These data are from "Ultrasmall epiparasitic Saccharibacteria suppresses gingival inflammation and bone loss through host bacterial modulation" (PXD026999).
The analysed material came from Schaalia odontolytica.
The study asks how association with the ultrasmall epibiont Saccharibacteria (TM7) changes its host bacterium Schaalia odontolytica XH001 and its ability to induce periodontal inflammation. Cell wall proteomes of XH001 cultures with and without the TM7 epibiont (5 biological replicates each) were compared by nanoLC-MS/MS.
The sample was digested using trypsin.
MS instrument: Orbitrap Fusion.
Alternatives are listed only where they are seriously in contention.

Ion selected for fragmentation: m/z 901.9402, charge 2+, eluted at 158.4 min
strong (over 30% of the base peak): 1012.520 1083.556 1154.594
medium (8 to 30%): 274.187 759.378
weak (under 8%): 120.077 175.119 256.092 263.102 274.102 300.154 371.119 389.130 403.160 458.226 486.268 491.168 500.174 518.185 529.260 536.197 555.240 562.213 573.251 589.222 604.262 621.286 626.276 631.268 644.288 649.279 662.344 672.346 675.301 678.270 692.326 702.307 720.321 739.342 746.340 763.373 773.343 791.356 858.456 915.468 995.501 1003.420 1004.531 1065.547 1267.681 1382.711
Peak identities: 175.12 = y1, 256.09 = DGT-H2O internal, 263.10 = b2, 274.10 = DGT internal, 274.19 = y2, 300.15 = DLA internal, 389.13 = DGTD internal, 403.16 = b4-H2O, 486.27 = y4, 518.19 = b5-H2O, 536.20 = b5, 621.29 = a6, 631.27 = b6-H2O, 649.28 = b6, 672.35 = y5, 692.33 = a7, 702.31 = b7-H2O, 720.32 = b7, 759.38 = y6, 773.34 = b8-H2O, 791.36 = b8, 915.47 = y8, 995.50 = y9-NH3, 1012.52 = y9, 1065.55 = y10-H2O, 1083.56 = y10, 1154.59 = y11, 1267.68 = y12, 1382.71 = y13
Best candidate: FDGTDLAAPGVSWPDVR
Confidence: very strong, 99%
Theoretical neutral mass: 1801.8635 Da | Mass error: +1.3 ppm | Explained intensity: 87% | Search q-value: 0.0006 | From protein: Glutamine ABC transporter ATP-binding protein (APY09_03270, A0A0V8RZ97) | Residues: 69-85 | Neutral mass: 1801.866 Da | Specificity: one end was not made by the enzyme